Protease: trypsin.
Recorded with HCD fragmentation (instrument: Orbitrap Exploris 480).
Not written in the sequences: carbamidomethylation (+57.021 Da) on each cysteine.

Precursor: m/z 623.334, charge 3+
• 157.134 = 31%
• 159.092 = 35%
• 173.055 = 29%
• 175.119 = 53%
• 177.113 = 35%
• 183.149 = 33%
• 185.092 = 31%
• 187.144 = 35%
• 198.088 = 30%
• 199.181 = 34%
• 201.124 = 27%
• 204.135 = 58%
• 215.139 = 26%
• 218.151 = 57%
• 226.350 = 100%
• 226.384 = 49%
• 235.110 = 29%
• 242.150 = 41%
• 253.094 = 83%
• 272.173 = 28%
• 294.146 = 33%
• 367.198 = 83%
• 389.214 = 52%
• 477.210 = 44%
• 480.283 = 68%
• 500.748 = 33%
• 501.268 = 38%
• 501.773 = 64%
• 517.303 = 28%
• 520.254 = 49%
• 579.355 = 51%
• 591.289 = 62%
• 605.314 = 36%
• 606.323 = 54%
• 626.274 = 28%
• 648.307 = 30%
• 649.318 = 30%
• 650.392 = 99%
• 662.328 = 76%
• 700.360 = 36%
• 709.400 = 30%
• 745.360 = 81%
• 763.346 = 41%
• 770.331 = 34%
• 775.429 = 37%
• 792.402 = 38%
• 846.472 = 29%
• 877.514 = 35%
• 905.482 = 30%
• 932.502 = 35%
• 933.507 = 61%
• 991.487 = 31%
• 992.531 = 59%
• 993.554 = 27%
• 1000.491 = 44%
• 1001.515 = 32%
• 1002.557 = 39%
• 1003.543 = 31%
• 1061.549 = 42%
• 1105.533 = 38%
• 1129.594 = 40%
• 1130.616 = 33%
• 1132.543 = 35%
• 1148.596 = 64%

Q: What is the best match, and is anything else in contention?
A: DHPAVAATLN[Deamidated]NLAVLYGK
P(correct): 0.99

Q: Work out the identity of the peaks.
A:
204.135  y2
242.150  internal AVA
253.094  b2
367.198  y3
480.283  y4
520.254  b5
579.355  y5
591.289  b6
650.392  y6
662.328  b7
745.360  b8-18
877.514  y8
991.487  b10
992.531  y9
1105.533  b11

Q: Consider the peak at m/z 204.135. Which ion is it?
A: The ion at m/z 204.135 is y2, corresponding to the last 2 residues (GK), charge 1+.

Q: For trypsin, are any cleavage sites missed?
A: Count: 0.

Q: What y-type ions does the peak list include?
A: y2, y3, y4, y5, y6, y8 and y9.